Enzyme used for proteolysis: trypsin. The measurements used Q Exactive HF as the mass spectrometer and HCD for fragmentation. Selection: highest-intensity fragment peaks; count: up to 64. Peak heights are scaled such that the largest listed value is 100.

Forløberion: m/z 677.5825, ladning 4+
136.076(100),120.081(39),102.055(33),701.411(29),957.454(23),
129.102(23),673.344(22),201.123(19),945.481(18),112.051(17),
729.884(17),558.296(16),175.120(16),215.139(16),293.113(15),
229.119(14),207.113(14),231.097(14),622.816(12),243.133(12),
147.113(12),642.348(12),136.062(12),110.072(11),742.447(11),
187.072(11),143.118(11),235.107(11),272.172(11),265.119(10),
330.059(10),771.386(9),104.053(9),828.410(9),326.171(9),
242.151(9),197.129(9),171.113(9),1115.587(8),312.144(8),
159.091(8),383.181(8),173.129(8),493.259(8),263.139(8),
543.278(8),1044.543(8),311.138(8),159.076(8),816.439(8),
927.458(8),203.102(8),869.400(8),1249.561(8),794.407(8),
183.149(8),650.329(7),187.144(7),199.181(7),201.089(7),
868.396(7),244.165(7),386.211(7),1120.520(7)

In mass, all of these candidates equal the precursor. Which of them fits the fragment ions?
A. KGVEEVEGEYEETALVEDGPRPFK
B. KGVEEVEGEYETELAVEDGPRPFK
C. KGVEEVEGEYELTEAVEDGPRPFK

Candidate C, KGVEEVEGEYELTEAVEDGPRPFK.

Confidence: high
Ions assigned:
mz,ion
147.113,y1
701.411,y6
816.439,y7
945.481,y8
1044.543,y9
1115.587,y10
558.296,y10^2+
622.816,y11^2+
673.344,y12^2+
729.884,y13^2+
794.407,y14^2+
543.278,b5
642.348,b6
771.386,b7
828.410,b8
957.454,b9
1120.520,b10
1249.561,b11
129.102,y1-H2O
263.139,b5-H2O^2+
143.118,int AV-CO
159.076,int EG-CO
171.113,int AV
187.072,int EG
187.144,int LT-CO
197.129,int LT-H2O
201.089,int EA
201.123,int VE-CO
203.102,int TE-CO
215.139,int LT
229.119,int VE
231.097,int TE
243.133,int EL
265.119,int EY-CO
293.113,int EY
102.055,E immonium
120.081,F immonium
136.076,Y immonium